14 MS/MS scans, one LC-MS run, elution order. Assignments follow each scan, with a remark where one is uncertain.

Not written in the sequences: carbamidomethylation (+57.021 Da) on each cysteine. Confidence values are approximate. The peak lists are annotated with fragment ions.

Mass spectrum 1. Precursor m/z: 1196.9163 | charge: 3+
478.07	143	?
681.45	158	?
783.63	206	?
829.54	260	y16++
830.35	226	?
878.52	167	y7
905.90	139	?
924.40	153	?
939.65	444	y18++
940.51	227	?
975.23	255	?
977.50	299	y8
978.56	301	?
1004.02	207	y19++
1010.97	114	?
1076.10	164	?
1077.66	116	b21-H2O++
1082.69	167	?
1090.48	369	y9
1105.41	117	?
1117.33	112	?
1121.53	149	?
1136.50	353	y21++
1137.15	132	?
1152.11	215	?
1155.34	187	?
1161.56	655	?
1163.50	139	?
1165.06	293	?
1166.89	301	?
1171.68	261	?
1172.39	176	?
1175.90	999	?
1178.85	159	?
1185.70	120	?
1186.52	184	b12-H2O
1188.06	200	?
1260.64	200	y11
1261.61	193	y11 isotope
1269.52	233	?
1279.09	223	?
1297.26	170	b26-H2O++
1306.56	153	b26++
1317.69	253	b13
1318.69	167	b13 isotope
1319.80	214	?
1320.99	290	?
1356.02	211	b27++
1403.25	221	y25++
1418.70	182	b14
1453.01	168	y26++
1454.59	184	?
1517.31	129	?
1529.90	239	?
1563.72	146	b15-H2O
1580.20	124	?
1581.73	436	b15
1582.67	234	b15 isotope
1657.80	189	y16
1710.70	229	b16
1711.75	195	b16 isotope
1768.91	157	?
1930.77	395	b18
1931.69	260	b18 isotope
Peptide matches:
1. GAGELQGAVYEEITYEGYGPSGVAVIVQCLTDNK at M+1, probable

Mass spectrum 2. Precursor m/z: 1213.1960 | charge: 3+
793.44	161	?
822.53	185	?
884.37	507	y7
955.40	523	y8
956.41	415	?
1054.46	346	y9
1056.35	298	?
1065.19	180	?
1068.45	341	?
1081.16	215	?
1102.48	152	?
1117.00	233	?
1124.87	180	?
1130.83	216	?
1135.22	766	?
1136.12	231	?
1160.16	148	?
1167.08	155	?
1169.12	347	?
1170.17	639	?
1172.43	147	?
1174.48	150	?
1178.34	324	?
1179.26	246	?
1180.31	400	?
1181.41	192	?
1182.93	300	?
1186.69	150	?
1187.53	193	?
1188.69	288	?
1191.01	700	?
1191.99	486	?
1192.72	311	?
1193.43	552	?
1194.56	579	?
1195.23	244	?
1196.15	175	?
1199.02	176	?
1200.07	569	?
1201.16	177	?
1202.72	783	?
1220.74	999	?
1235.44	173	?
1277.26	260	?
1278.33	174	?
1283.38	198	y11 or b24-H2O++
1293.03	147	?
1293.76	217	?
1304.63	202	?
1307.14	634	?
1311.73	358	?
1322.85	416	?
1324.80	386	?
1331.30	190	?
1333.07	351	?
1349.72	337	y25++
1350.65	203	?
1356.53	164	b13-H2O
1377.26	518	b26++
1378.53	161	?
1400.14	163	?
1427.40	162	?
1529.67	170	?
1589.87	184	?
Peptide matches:
1. VLFSMDVFGSFGSTDGSIFDDENDVASYEDNTR at M+1, probable

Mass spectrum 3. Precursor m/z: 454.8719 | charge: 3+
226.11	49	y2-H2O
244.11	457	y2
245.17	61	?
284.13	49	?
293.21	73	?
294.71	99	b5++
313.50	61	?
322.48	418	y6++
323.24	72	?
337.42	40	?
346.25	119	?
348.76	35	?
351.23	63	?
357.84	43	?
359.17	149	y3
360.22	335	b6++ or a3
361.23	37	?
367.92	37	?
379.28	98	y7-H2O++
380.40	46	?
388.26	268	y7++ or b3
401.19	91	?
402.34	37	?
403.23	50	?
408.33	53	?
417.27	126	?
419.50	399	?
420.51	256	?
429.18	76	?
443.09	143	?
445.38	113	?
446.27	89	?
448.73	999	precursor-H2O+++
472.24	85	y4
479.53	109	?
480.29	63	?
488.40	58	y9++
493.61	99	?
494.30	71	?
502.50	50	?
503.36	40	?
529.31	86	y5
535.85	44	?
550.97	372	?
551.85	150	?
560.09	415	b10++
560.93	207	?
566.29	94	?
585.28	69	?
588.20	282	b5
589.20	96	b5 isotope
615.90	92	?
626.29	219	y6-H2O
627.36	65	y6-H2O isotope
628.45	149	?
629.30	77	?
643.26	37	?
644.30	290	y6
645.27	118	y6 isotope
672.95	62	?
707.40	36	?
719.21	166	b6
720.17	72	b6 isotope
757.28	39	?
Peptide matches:
1. SHYAEMN[Deamidated]GIDPK, confident

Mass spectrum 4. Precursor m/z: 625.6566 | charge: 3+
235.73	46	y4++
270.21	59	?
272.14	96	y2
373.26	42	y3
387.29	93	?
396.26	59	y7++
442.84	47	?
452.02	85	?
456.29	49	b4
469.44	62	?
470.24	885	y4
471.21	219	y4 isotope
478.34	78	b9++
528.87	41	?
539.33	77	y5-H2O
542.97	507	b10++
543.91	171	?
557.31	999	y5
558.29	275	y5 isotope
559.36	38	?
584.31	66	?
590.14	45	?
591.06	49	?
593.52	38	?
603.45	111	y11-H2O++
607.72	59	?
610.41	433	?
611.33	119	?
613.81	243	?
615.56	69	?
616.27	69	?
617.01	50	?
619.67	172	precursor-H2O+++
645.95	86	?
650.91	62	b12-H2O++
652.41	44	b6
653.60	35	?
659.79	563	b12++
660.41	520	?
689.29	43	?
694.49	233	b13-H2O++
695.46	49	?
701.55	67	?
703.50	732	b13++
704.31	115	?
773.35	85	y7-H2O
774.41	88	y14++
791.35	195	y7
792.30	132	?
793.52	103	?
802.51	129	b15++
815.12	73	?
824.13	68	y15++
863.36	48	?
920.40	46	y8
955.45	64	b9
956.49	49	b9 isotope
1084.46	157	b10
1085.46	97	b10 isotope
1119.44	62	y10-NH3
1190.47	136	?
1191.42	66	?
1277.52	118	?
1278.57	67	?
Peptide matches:
1. IDVKPVSSEEYASPTPR, confident

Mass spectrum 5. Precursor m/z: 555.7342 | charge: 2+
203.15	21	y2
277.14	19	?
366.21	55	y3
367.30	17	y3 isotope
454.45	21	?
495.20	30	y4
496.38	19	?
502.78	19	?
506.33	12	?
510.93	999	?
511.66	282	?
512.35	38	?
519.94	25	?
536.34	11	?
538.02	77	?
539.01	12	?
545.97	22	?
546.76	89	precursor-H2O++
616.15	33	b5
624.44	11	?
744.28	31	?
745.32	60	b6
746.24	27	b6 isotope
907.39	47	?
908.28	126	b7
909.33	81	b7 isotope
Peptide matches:
1. NN[Deamidated]QEEEYLA, possible
2. N[Deamidated]NQEEEYLA, unlikely
3. NNQ[Deamidated]EEEYLA, unlikely
The fragments leave the site open.

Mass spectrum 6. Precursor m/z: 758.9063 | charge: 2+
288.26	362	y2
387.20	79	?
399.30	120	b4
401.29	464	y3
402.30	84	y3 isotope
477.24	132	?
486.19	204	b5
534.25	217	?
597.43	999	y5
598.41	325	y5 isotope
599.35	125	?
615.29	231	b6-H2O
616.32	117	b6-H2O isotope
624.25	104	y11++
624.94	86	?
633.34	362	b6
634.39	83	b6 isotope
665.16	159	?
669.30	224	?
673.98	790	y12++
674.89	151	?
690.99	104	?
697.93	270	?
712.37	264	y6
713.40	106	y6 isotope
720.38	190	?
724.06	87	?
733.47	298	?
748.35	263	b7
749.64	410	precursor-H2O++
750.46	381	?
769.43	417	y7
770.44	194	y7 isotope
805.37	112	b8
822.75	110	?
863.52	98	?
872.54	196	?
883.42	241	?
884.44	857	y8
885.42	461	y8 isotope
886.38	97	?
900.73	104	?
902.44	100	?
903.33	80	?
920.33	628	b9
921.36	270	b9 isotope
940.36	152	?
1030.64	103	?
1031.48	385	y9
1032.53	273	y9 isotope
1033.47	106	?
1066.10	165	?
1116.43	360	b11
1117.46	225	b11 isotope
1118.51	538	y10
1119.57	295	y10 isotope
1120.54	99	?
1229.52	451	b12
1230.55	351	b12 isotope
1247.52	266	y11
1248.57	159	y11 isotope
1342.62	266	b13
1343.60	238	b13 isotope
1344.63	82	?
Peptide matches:
1. AVVESFN[Deamidated]GDPVIIR, confident

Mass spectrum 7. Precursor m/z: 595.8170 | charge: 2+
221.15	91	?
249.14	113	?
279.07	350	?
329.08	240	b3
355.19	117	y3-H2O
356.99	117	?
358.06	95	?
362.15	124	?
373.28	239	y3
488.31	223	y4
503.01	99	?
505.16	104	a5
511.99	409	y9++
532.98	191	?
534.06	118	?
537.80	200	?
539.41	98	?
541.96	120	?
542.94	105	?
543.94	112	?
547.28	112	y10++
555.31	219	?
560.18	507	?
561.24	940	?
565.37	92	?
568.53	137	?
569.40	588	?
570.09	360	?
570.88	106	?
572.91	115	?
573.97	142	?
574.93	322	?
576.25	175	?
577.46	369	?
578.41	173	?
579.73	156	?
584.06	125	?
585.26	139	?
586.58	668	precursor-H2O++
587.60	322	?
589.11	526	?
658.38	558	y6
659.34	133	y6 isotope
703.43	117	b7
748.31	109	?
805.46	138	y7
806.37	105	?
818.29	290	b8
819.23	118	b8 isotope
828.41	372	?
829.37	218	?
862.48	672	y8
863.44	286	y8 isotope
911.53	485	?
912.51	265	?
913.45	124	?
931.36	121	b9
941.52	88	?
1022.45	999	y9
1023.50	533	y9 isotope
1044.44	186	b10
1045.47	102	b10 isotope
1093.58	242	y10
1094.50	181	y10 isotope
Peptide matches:
1. PACGFGIDLLK, probable

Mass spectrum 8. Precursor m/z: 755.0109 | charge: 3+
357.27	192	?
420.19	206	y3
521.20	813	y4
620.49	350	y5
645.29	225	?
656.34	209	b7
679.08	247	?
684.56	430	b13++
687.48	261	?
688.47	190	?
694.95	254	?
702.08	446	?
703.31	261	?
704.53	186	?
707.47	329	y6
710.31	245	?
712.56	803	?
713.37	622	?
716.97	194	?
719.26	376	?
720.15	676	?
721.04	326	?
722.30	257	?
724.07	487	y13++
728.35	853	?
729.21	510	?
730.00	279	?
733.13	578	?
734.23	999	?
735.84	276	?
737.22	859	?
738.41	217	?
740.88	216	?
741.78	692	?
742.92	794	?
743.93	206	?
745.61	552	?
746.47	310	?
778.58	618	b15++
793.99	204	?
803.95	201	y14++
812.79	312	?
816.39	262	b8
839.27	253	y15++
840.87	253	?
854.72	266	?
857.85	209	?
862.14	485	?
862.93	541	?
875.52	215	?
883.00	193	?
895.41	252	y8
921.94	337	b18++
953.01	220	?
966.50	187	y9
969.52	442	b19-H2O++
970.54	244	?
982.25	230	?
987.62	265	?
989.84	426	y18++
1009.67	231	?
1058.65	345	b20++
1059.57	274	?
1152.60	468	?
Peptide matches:
1. ALVGPFACSM[Oxidation]DMAGMSVTLCK at M+1, possible
2. ALVGPFACSMDM[Oxidation]AGMSVTLCK at M+1, possible
The fragments leave the site open.

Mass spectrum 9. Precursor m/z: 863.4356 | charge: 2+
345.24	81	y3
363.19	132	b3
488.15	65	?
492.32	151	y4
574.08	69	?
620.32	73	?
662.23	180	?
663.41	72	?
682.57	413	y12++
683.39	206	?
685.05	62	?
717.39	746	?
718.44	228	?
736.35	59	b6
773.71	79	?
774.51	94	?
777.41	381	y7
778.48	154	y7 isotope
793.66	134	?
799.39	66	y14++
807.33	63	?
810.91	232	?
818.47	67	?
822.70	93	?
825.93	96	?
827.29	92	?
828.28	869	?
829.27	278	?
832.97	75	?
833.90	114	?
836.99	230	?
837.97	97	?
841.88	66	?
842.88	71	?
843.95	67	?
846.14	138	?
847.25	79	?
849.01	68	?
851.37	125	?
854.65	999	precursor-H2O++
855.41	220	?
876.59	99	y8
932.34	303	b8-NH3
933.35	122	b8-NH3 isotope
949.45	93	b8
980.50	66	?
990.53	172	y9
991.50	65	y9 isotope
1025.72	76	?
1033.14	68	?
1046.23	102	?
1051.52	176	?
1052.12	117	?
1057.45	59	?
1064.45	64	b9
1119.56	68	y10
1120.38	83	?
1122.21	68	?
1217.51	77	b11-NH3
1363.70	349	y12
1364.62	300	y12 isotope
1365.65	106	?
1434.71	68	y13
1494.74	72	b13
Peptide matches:
1. QYAPFENVN[Deamidated]GLFIGR, confident

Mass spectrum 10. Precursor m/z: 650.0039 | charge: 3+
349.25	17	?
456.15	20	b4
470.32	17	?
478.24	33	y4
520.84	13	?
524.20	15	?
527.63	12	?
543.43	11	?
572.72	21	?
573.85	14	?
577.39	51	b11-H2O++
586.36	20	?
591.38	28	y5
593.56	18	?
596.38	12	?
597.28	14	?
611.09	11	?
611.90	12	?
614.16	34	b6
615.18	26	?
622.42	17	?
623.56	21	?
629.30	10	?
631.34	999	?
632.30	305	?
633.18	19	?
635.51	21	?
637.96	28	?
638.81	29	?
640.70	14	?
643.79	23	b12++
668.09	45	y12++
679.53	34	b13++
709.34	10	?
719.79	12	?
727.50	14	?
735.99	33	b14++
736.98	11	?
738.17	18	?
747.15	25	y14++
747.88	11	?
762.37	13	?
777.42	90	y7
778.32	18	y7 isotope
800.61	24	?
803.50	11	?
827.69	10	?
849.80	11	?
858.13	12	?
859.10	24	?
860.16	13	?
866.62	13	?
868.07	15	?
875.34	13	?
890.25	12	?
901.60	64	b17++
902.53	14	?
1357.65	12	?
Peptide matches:
1. VN[Deamidated]QIGTLTETLDAIEMAK, possible
2. VNQ[Deamidated]IGTLTETLDAIEMAK, possible
The fragments leave the site open.

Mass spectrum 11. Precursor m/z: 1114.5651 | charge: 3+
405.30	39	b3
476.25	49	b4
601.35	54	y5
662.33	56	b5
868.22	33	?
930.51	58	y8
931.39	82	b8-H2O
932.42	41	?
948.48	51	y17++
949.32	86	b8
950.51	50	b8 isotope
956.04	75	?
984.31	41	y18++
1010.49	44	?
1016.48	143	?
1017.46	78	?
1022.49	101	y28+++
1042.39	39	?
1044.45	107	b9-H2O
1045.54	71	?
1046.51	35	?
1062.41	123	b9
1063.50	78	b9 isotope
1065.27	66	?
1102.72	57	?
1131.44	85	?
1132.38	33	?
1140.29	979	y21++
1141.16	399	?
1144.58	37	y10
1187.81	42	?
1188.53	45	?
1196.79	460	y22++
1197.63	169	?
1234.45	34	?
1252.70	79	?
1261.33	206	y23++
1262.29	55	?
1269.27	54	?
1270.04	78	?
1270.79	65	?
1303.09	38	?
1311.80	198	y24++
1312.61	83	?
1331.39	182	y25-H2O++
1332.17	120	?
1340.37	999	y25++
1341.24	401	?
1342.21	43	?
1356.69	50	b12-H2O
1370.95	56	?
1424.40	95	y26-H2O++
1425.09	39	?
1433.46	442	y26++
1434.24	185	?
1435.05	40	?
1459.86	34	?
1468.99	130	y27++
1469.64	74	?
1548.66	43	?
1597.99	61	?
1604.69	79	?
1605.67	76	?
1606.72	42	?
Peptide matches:
1. FEQAWGTELPTNAGHTITEIVDDVDKNIVK at M+1, confident

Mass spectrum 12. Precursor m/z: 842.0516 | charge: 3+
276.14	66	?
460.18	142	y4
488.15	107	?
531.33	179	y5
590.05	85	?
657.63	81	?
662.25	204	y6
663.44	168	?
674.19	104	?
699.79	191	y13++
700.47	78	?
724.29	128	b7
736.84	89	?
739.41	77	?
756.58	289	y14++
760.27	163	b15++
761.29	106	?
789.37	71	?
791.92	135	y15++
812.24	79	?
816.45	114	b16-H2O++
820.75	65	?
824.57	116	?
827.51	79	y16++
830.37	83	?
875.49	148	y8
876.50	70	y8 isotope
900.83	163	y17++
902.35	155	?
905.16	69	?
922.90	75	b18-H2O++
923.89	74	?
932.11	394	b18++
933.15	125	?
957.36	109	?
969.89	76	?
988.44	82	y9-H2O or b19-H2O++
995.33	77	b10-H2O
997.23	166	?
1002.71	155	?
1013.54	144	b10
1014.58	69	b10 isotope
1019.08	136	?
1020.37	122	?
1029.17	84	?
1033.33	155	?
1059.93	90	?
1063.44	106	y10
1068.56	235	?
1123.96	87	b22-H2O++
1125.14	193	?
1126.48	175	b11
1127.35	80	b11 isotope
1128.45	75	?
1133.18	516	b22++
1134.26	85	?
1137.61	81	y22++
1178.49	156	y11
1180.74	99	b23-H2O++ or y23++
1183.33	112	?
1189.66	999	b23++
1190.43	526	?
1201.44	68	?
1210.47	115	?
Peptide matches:
1. YSEAAN[Deamidated]SFAALGYDGMNVMAEAIK, probable

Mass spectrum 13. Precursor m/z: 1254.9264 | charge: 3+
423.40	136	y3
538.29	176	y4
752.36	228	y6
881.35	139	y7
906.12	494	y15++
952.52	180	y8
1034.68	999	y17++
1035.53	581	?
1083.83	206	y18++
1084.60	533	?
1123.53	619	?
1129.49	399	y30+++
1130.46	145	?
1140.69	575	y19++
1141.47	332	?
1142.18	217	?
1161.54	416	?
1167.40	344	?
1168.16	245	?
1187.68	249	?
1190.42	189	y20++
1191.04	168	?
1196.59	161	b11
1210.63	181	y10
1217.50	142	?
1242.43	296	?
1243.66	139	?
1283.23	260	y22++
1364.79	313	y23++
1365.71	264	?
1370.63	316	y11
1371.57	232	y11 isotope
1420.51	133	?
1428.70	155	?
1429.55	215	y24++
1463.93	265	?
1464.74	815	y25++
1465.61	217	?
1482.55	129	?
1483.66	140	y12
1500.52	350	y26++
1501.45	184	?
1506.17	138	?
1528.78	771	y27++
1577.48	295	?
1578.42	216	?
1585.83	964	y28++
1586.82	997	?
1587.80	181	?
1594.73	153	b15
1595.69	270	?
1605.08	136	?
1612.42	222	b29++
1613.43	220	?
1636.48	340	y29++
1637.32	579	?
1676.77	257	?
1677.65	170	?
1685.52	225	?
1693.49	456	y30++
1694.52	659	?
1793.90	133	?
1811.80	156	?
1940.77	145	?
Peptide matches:
1. DFLNTNGAAQ[Deamidated]YADVLVKEPETLCEEAETIDFTR at M+2, possible
2. DFLNTN[Deamidated]GAAQYADVLVKEPETLCEEAETIDFTR at M+2, unlikely

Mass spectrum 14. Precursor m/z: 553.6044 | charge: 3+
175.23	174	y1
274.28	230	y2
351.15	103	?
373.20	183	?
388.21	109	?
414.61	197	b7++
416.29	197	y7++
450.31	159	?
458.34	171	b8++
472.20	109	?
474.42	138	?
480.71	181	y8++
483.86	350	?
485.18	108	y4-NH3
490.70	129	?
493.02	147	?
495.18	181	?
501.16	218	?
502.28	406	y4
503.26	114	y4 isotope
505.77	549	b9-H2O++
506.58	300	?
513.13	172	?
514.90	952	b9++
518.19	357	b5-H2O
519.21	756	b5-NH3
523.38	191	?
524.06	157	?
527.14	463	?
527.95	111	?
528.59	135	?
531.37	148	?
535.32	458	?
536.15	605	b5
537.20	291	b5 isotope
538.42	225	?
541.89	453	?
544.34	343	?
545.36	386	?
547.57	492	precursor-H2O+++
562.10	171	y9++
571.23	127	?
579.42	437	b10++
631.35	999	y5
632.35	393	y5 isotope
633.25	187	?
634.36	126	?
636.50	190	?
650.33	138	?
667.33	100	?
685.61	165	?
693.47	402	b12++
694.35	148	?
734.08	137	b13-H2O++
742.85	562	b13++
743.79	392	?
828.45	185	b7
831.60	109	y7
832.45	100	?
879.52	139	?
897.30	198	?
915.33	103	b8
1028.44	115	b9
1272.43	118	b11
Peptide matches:
1. N[Deamidated]GYTVYESIEDLVR, probable

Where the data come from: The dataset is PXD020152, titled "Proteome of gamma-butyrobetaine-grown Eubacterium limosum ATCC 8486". Sample from Eubacterium limosum. Sample details: strain: ATCC 8486; genome: CP019962.1; material: cells; treatment: gamma-butyrobetaine as growth substrate; dose: 50 mM; medium: defined anaerobic low salt medium. Enzyme: trypsin. Instrument: Orbitrap Fusion. The fragment scans are low resolution (about ±0.5 m/z).